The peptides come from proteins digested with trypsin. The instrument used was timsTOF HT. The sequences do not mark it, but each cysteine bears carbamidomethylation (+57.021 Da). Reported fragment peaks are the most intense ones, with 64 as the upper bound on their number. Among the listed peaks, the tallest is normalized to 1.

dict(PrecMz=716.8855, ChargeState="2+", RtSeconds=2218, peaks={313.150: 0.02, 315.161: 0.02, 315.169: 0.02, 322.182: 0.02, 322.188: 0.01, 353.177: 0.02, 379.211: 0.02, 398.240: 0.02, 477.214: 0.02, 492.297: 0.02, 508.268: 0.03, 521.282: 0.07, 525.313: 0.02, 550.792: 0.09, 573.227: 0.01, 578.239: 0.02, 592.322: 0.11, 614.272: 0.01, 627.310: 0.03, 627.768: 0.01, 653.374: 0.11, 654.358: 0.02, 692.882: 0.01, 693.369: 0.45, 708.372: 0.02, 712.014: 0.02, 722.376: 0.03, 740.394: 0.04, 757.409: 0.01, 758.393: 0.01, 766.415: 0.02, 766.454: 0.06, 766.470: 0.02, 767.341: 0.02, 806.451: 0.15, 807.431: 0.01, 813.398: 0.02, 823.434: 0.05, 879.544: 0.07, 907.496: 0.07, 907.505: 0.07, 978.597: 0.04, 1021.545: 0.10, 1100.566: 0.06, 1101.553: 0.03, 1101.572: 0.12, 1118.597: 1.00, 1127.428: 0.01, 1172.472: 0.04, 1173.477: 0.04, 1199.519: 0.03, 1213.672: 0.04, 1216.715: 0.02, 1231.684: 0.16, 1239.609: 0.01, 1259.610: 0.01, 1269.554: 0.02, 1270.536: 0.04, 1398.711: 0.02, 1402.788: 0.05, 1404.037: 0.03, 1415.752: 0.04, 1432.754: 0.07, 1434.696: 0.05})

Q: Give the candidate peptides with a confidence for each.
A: SNLPNTITAAQFR - 99%

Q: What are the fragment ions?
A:
internal-PNT: 313.150
b3: 315.169
y2: 322.188
y4: 521.282
y10-18^2: 550.792
y5: 592.322
b6: 627.310
y6: 693.369
precursor-17^2: 708.372
b7-18: 722.376
b7: 740.394
y7: 806.451
b8-18: 823.434
y8: 907.496
y9: 1021.545
y10-17: 1101.572
y10: 1118.597
y11-18: 1213.672
y11: 1231.684
precursor: 1432.754

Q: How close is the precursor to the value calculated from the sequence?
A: +6.6 ppm, based on a calculated m/z of 716.8808.

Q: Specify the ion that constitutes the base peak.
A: m/z 1118.597 represents y10, namely the last 10 residues (PNTITAAQFR), charge 1+.

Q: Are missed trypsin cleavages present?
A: Missed sites: 0.

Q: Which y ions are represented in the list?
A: y2, y4, y5, y6, y7, y8, y9, y10 and y11.